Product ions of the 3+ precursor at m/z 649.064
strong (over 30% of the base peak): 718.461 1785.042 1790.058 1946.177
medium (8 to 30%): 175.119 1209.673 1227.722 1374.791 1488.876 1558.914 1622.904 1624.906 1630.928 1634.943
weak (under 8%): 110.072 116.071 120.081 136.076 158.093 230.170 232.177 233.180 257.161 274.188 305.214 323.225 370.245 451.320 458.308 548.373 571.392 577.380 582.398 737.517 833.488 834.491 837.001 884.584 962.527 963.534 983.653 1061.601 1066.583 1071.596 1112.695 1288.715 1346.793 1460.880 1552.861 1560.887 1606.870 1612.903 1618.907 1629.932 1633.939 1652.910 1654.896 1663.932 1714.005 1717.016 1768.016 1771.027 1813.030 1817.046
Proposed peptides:
  (tmtpro)-K(tmtpro)FVEDFIALVR, secure
Formula: C80[13C]14H151N17[15N]4O22 | Protein: Complement component C8 beta chain (C8B, A0A9F5J9Q6) | Location: 416-426 | Species: Python bivittatus | Residues whose order the peaks leave open: none
Assignments: 175.119 [y1 +R]; 274.188 [y2 +V]; 458.308 [y4 +AL]; 571.392 [y5 +I]; 718.461 [y6 +F]; 833.488 [y7 +D]; 962.527 [y8 +E]; 1061.601 [y9 +V]; 737.517 [b1 +(tmtpro)-K(tmtpro)]; 884.584 [b2 +F]; 983.653 [b3 +V]; 1112.695 [b4 +E]; 1227.722 [b5 +D]; 1374.791 [b6 +F]; 1558.914 [b8 +IA]; 158.093 [y1-NH3]; 257.161 [y2-NH3]; 370.245 [y3-NH3]; 1346.793 [a6]; 120.081 [immonium F]; 305.214 [cleaved tag]; 963.534 [y8 isotope]

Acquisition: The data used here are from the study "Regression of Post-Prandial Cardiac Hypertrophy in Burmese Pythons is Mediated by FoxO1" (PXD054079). Species: Python bivittatus. Conditions of this sample: material: heart ventricle tissue; mixed: pooled feeding timepoints (TMT multiplex). Protein digestion was performed with trypsin. Source instrument: Q Exactive HF-X. Where isotope peaks gave a fragment's charge, it was converted to its singly charged m/z.